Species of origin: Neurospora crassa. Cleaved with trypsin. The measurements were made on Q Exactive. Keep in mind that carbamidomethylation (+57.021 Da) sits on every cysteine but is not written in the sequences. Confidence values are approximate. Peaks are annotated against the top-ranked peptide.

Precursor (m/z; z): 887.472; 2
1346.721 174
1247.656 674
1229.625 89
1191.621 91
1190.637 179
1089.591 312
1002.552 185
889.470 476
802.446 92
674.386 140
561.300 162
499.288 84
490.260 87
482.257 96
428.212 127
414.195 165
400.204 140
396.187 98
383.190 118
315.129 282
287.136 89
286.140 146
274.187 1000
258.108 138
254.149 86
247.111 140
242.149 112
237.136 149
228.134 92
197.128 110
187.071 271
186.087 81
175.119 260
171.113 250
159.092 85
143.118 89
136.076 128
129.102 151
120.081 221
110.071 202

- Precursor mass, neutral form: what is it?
  The calculation (m/z − 1.00728) × 2 returns 1772.929 Da.

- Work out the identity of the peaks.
  274.187 is y_2+, 1247.656 is y_12+, 889.470 is y_8+, 1089.591 is y_10+, 315.129 is int GAGE, 187.071 is int GE, 175.119 is y_1+, 171.113 is b_2+, 1002.552 is y_9+, 1190.637 is y_11+, 1346.721 is y_13+, 561.300 is y_5+, 286.140 is int GEV, 674.386 is y_6+, 258.108 is int AGE, 428.212 is b_5+, 242.149 is b_3+, 802.446 is y_7+, 143.118 is a_2+, 490.260 is y_4+, 186.087 is int GAG

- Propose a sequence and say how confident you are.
  IGAGEVGTSISQLATDVR [99%]

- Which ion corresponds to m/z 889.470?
  m/z 889.470 is labelled y_8+, which refers to the last 8 residues (SQLATDVR), charge 1+.

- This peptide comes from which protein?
  Ribosome biogenesis protein Ssf2 (NCU04503, Q7RY60), residues 39 to 56.

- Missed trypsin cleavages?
  There are none.